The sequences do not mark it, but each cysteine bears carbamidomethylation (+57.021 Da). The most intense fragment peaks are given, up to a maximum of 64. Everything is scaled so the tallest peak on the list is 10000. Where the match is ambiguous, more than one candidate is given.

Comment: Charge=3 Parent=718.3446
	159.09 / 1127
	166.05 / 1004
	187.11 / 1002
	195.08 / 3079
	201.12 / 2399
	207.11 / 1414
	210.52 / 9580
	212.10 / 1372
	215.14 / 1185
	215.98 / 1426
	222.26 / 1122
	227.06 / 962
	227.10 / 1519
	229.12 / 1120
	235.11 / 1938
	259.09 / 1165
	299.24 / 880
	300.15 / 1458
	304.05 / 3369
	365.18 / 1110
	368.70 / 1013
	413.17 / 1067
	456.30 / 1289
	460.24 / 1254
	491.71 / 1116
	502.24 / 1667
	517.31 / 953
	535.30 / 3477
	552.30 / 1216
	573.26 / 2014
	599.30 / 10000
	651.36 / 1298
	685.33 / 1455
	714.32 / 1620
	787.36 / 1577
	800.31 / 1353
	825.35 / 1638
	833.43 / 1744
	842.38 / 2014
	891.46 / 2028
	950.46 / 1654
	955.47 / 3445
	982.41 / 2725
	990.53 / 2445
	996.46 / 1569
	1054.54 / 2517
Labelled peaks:
* 365.18 = y3 +M[+15.9949]AK
* 502.24 = y4 +H
* 599.30 = y5 +P
* 300.15 = y5++
* 714.32 = y6 +D
* 842.38 = y7 +Q
* 955.47 = y8 +L
* 1054.54 = y9 +V
* 212.10 = b2 +NP
* 800.31 = b8
* 201.12 = y2-NH3
* 535.30 = y5-CH4SO
* 825.35 = y7-NH3
* 891.46 = y8-CH4SO
* 990.53 = y9-CH4SO
* 195.08 = b2-NH3
* 982.41 = b10-H2O
Peptide call: NPEADDSALSVVLQDPHM[+15.9949]AK, probability 90%
Modified residues: oxidation on M18; Precursor mass error: +0.6 ppm; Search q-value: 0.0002

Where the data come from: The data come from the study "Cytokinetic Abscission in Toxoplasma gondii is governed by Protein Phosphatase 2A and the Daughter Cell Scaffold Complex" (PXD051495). The specimen is from Toxoplasma gondii. Protein cleavage by trypsin. Instrument used: Q Exactive HF.